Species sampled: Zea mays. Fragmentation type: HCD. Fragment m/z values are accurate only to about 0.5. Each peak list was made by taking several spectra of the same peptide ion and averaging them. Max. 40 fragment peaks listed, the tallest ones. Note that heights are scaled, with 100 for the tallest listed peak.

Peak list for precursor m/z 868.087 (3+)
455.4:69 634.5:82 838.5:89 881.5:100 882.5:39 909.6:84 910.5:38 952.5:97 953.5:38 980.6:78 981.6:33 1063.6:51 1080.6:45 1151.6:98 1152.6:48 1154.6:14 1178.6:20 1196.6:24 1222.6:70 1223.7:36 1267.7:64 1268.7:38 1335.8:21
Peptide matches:
- VHEDMLLAASEALAAQATQENFDK (confidence 0.90)
Modified residues: none
Share of listed intensity explained: 99%
Order taken from the database: V1-L7, S10-E11, T18-K24
Interpreted peaks:
455.4  b8^2+
634.5  b12^2+
838.5  b7
881.5  y7
882.5  y7 isotope
909.6  b8
910.5  b8 isotope
952.5  y8
953.5  y8 isotope
980.6  b9
981.6  b9 isotope
1063.6  y9-17
1080.6  y9
1151.6  y10
1152.6  y10 isotope
1178.6  b11-18
1196.6  b11
1222.6  y11
1223.7  y11 isotope
1267.7  b12
1268.7  b12 isotope
1335.8  y12